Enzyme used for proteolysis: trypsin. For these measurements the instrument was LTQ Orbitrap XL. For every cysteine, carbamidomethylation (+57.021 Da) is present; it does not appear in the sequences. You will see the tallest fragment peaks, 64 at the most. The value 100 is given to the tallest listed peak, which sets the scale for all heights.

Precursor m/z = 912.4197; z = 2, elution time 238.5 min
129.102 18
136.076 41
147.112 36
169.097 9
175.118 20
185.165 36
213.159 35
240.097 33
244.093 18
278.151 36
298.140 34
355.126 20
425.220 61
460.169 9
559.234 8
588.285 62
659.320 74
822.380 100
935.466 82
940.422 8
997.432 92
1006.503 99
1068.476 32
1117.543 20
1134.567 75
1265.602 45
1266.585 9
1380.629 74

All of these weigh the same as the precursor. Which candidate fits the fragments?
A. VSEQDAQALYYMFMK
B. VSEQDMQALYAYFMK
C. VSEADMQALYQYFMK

Result: B, VSEQDMQALYAYFMK. b and y ion matches: 6 for A, 12 for B and 4 for C.

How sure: 99%
Peak identities: 129.10 -> y_1-H2O, 136.08 -> imm. Y, 147.11 -> y_1, 169.10 -> b_2-H2O, 244.09 -> int(QD), 278.15 -> y_2, 298.14 -> b_3-H2O, 425.22 -> y_3, 460.17 -> int(SEQD), 559.23 -> b_5, 588.29 -> y_4, 659.32 -> y_5, 822.38 -> y_6, 935.47 -> y_7, 1006.50 -> y_8, 1117.54 -> y_9-NH3, 1134.57 -> y_9, 1265.60 -> y_10, 1380.63 -> y_11